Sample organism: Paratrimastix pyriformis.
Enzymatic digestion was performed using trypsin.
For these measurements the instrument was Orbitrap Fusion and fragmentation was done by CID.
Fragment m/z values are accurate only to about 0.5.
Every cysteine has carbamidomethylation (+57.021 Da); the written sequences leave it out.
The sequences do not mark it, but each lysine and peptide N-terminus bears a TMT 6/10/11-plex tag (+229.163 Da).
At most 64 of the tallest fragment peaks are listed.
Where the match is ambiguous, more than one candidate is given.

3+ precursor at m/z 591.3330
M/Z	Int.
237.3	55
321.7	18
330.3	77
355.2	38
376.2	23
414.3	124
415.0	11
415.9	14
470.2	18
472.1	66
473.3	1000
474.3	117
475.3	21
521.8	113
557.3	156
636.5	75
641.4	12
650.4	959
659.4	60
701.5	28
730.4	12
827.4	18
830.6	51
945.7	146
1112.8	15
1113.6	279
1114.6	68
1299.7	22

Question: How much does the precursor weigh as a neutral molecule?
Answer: 1770.977 Da; that is (m/z − 1.00728) times 3.

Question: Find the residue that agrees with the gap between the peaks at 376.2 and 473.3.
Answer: Between the peaks lies a gap of 97.1, matching proline (P), for which the residue mass is 97.1.

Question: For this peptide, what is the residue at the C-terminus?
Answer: K = lysine.

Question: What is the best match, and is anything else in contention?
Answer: GGMLLEDPAWPK
How sure: high, 99%

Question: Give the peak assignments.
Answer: 473.3: y2; 650.4: b10++; 1113.6: b9; 557.3: b9++; 414.3: y5++; 474.3: y2 13C; 521.8: b8++; 330.3: y3++; 1114.6: b9 13C; 472.1: y6++; 659.4: y3; 237.3: y2++; 830.6: b6; 701.5: b5; 376.2: y1; 1299.7: b10; 641.4: y3-H2O; 730.4: y4

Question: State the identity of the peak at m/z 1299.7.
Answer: Assignment for m/z 1299.7: b10, i.e. the first 10 residues (GGMLLEDPAW), charge 1+.